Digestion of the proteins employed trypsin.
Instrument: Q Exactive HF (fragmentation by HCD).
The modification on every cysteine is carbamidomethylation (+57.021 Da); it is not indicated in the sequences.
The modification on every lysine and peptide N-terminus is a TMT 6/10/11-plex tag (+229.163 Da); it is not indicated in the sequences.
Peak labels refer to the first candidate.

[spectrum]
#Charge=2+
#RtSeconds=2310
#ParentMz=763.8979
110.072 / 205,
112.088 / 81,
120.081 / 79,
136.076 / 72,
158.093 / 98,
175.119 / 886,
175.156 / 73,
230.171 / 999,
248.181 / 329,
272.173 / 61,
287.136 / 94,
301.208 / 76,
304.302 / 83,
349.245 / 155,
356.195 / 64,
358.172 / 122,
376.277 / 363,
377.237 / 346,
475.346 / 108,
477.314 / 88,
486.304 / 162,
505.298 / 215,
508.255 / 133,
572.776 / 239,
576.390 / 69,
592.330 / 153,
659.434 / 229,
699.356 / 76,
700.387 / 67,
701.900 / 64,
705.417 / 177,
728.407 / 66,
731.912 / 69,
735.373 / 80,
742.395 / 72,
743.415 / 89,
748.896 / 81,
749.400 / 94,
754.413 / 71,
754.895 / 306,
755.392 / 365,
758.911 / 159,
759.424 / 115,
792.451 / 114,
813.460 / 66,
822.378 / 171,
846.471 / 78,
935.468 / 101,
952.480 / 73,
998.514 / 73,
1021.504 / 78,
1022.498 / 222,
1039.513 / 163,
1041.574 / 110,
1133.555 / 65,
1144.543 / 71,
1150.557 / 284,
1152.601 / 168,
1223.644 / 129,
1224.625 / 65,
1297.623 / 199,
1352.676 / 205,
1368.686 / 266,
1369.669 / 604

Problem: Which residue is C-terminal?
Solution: Arginine, i.e. R.

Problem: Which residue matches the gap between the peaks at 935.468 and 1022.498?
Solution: Subtraction gives 87.030, which matches the residue mass of serine (S) (87.032).

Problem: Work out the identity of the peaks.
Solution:
mz,ion
175.119,y1
822.378,y7
935.468,y8
1022.498,y9
1150.557,y10
377.237,b1
505.298,b2
592.330,b3
705.417,b4
792.451,b5
952.480,b6
1039.513,b7
1152.601,b8
1223.644,b9
1352.676,b10
158.093,y1-NH3
287.136,y2-NH3
358.172,y3-NH3
1021.504,b7-H2O
349.245,a1
754.895,parent-H2O++
755.392,parent-NH3++
112.088,imm R-NH3
120.081,imm F
230.171,whole tag

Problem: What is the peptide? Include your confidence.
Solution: FQSLSCSLAER
Confidence in the match: near certain
Other possibilities: none

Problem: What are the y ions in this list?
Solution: y1, y7, y8, y9 and y10.

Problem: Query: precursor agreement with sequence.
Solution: The calculated m/z equals 763.8954; accordingly, the error equals +3.3 ppm.

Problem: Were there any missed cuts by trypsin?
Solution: No missed cleavages.

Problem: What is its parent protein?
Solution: Microtubule-actin cross-linking factor 1 (Macf1, D3ZHV2), residues 2026 to 2036.